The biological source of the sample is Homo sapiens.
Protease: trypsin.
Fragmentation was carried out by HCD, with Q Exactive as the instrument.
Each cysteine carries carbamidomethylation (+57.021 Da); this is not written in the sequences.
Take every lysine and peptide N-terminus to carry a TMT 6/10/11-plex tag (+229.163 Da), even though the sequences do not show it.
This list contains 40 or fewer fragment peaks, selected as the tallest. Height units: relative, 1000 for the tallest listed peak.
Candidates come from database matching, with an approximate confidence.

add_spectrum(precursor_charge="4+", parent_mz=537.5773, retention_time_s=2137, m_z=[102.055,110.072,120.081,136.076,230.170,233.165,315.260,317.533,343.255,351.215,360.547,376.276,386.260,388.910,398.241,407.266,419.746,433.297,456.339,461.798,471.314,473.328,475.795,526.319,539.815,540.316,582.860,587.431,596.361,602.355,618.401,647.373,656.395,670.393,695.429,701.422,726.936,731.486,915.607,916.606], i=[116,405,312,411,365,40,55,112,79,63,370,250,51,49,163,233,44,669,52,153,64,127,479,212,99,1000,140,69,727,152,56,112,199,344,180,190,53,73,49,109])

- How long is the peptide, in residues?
  It has 12 residues.

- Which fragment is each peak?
  y1 (376.276), y2 (433.297), y3 (596.361), y4 (695.429), b1 (587.431), b3 2+ (407.266), b4 2+ (475.795), b4 3+ (317.533), b5 2+ (540.316), b5 3+ (360.547), b6 3+ (398.241), b7 2+ (670.393), b8 2+ (726.936), y7-NH3 2+ (526.319), imm(E) (102.055), imm(H) (110.072), imm(F) (120.081), imm(Y) (136.076), cleaved tag (230.170)

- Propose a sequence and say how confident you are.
  KPEHELFLVYGK
Assignment confidence: 0.99

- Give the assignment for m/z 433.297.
  m/z 433.297 is labelled y2, which refers to the last 2 residues (GK), charge 1+.